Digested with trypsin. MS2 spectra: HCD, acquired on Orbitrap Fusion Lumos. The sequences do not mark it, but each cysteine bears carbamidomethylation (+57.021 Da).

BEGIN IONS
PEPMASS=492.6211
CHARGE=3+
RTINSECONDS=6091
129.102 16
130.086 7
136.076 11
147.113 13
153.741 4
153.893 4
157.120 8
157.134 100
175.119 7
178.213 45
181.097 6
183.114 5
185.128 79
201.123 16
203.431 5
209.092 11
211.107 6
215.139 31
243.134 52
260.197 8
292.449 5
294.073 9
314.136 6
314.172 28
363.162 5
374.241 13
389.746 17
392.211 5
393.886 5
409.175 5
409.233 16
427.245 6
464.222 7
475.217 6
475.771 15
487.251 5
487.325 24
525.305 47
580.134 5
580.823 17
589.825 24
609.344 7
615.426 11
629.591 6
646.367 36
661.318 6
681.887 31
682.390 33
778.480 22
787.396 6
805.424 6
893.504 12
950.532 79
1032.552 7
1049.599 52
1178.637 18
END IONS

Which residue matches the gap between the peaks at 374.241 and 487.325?
The residue matching the gap of 113.084 is leucine or isoleucine (L/I), residue mass 113.084.

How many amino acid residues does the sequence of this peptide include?
Residues: 13.

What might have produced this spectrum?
{"IALEVGDYKINLK": "99%"}

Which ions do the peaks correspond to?
147.11 (y1), 260.20 (y2), 374.24 (y3), 487.33 (y4), 615.43 (y5), 778.48 (y6), 389.75 (y6^2), 893.50 (y7), 950.53 (y8), 475.77 (y8^2), 1049.60 (y9), 525.31 (y9^2), 1178.64 (y10), 589.83 (y10^2), 646.37 (y11^2), 681.89 (y12^2), 185.13 (b2), 129.10 (y1-H2O), 130.09 (y1-NH3), 580.82 (y10-H2O^2), 157.13 (a2), 215.14 (int(LE-CO)), 243.13 (int(LE)), 314.17 (int(ALE)), 136.08 (Imm-Y), 682.39 (y12^2 13C)

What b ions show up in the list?
b2.

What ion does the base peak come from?
Ion a2 is the peak at m/z 157.134: the first 2 residues (IA), charge 1+, minus CO.